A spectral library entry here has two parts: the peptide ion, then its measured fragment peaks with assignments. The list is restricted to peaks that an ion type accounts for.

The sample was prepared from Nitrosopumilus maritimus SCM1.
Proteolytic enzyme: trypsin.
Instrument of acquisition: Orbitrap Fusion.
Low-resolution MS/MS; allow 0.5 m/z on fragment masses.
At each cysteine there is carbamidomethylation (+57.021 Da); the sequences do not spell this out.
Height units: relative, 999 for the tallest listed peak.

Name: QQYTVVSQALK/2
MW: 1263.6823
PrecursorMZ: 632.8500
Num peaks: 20
129.15 999 y1-H2O
136.15 341 immonium Y
147.13 135 y1
239.25 183 b2-H2O
240.23 274 b2-NH3
403.25 181 b3-NH3
459.34 149 y4
504.34 148 b4-NH3
546.43 391 y5
623.94 654 precursor-H2O++
645.45 617 y6
646.45 199 y6 isotope
744.49 392 y7
745.47 160 y7 isotope
806.54 473 b7
807.56 247 b7 isotope
845.61 369 y8
846.59 140 y8 isotope
1008.66 615 y9
1009.64 406 y9 isotope
Certainty: 98%

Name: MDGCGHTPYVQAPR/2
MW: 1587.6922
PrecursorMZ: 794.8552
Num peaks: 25
175.09 120 y1
272.08 132 y2
343.16 130 y3
471.24 174 y4
554.29 123 y10-H2O++
570.35 67 y5
630.12 209 a6
634.38 81 y11-H2O++
658.25 130 b6
662.81 125 y12-H2O++
671.82 194 y12++
729.26 108 y13++
731.28 72 a7
759.27 452 b7
760.39 151 b7 isotope
785.90 754 precursor-H2O++
830.45 999 y7
831.51 377 y7 isotope
931.54 362 y8
932.50 159 y8 isotope
1068.58 81 y9
1125.66 153 y10
1246.59 67 b11
1285.66 60 y11
1317.52 54 b12
Certainty: 99%